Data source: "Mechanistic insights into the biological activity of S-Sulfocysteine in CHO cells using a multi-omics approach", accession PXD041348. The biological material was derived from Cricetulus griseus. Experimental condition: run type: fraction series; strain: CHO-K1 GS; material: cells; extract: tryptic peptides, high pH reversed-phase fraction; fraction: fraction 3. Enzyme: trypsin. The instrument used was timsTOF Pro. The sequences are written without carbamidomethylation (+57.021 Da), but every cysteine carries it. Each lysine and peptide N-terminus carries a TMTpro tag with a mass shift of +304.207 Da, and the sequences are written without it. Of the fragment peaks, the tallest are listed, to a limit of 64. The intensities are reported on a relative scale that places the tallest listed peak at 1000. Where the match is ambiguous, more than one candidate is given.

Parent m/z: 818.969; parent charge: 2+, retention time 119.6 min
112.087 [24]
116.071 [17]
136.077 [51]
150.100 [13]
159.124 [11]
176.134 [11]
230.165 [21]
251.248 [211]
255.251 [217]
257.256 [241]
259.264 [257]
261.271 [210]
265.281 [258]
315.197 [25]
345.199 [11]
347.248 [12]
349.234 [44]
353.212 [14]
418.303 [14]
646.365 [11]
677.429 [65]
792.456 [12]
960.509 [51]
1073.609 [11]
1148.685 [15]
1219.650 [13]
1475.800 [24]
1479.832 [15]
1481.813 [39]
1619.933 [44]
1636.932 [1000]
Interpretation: INNAQDLLLYR (confidence 90%)
PTMs: only the fixed ones; Molecular formula: C67[13C]7H122N18[15N]2O21; Calculated mass: 1635.9269 Da; Explained intensity: 42%; Species: Cricetulus griseus; Observed mass: 1635.923 Da; Order not fixed by the main ion series: N2-Q5, L8-R11
Peak identities: y5 677.429 | y6 792.456 | y10 1219.650 | b1 418.303 | b6 960.509 | b7 1073.609 | p 1636.932 | imm. R-NH3 112.087 | imm. Y 136.077